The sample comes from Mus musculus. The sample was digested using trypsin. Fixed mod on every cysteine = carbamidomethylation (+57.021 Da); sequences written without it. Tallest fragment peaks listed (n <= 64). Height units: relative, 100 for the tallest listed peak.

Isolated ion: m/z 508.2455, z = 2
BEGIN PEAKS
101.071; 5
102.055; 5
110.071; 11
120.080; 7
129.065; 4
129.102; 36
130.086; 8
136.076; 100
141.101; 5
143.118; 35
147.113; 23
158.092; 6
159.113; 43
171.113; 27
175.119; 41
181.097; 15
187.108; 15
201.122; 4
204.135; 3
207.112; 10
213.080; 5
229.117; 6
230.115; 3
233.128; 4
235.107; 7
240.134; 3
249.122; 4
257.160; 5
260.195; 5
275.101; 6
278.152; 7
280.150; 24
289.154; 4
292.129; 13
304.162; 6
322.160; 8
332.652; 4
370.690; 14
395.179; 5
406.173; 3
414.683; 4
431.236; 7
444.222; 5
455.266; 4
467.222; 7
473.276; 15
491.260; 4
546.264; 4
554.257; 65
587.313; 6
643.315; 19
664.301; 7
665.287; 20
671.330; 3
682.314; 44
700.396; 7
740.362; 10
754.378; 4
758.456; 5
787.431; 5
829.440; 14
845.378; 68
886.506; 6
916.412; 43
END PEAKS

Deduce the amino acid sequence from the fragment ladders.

A neutral mass of 1014.476 Da follows from the precursor at m/z 508.2455 with charge 2+.

The y series is read from the C-terminus and starts from water plus a proton (19.018):
y1 175.119: +156.101 = R
y2 304.162: +129.043 = E
y3 467.222: +163.060 = Y
y4 554.257: +87.035 = S
y5 682.314: +128.057 = Q
y6 845.378: +163.064 = Y
y7 916.412: +71.034 = A
Gap from the last y ion to MH+: 99.07 = V

The peptide in the match is VAYQSYER, at 1014.477 Da by calculation.

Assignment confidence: 99%
Fragment assignments: imm. Q (101.071) | imm. E (102.055) | imm. Y (136.076) | a2 (143.118) | y1-NH3 (158.092) | b2 (171.113) | y1 (175.119) | internal AY-CO (207.112) | internal AY (235.107) | internal YQ (292.129) | y2 (304.162) | y5-H2O 2+ (332.652) | y6-NH3 2+ (414.683) | b4-H2O (444.222) | y3 (467.222) | y4 (554.257) | y5-H2O (664.301) | y5-NH3 (665.287) | y5 (682.314) | y6 (845.378) | y7 (916.412)